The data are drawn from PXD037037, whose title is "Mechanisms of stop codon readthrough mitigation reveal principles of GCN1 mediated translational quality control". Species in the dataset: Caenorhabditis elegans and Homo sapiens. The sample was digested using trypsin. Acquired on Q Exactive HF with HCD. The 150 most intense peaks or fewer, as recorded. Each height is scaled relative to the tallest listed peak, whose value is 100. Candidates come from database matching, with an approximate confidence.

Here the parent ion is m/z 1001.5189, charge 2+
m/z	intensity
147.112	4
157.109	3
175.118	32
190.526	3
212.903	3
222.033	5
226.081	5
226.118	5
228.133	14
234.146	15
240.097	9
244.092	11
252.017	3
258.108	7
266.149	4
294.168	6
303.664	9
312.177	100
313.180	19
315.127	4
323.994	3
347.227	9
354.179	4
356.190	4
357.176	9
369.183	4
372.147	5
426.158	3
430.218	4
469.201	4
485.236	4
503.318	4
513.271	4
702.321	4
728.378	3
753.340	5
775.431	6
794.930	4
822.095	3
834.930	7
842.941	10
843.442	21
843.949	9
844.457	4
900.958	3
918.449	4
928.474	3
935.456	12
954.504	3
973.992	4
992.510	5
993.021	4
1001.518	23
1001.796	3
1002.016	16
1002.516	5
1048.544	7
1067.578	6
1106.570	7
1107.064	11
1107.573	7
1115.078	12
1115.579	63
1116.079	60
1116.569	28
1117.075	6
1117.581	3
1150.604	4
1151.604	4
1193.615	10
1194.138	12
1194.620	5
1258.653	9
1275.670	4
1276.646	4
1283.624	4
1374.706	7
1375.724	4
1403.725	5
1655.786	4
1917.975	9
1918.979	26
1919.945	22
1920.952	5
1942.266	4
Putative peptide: KNENLQNLLC[+57.0215]GSGAGVISK
Confidence: high
Alternatives: -
Molecular formula: C83H144N26O29S | Theoretical neutral mass: 2001.0313 Da | Matched intensity: 19% | Bonds covered: 9 of 18 | Protein: Mitochondrial thiamine pyrophosphate carrier (SLC25A19, Q9HC21) | Residues: 213-231 | Precursor neutral mass: 2001.023 Da | Order not shown by the fragments: K1-L5, N7-L8, G11-A14, G15-V16
Ion assignments: 147.112 [y1], 234.146 [y2], 347.227 [y3], 503.318 [y5], 775.431 [y9], 935.456 [y10], 1048.544 [y11], 1275.670 [y13], 1403.725 [y14], 954.504 [b8], 1067.578 [b9], 1655.786 [b16], 928.474 [b18++], 918.449 [y10-NH3], 1258.653 [y13-NH3], 226.118 [b2-NH3], 354.179 [b3-H2O], 469.201 [b4-NH3], 992.510 [parent-H2O++], 1001.518 [parent++], 1002.016 [parent++ M+1], 1002.516 [parent++ M+2]